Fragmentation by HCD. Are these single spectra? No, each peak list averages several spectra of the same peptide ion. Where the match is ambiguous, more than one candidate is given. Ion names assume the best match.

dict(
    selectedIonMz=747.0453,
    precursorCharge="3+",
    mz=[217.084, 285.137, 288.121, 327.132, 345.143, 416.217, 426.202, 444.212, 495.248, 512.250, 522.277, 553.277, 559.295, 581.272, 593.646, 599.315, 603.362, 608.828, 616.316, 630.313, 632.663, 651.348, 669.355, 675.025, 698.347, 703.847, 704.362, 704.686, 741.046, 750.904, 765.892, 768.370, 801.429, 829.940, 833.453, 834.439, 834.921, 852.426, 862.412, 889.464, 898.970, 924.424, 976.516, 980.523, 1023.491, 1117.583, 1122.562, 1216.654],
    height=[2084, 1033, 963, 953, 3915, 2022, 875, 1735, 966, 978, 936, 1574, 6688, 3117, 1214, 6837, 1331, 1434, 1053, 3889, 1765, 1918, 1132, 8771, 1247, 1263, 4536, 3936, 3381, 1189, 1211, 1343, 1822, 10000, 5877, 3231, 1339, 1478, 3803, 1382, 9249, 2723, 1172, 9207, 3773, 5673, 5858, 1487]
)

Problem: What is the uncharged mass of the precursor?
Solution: 2238.114 Da, found by subtracting 1.00728 from the m/z and multiplying the difference by 3.

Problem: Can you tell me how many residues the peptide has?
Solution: 21 residues long.

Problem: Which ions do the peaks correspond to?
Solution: 603.362 -> y5, 833.453 -> y7 +ET, 980.523 -> y8 +F, 1117.583 -> y9 +H, 559.295 -> y9++, 1216.654 -> y10 +V, 608.828 -> y10++, 750.904 -> y13++ +GQV, 801.429 -> y14++ +T, 829.940 -> y15++ +G, 976.516 -> y18++ +GVH, 651.348 -> y18+++, 675.025 -> y19+++ +A, 217.084 -> b2 +TD, 288.121 -> b3 +A, 345.143 -> b4 +G, 444.212 -> b5 +V, 581.272 -> b6 +H, 924.424 -> b10, 1023.491 -> b11 +V, 512.250 -> b11++, 1122.562 -> b12 +V, 630.313 -> b13++ +H, 703.847 -> b14++ +F, 768.370 -> b15++ +E, 889.464 -> y16-H2O++, 327.132 -> b4-H2O, 426.202 -> b5-H2O, 553.277 -> b12-NH3++, 416.217 -> a5, 741.046 -> precursor-H2O+++, 285.137 -> int. HF

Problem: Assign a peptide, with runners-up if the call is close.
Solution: TDAGVHGTGQVVHFETTAQRK - 99%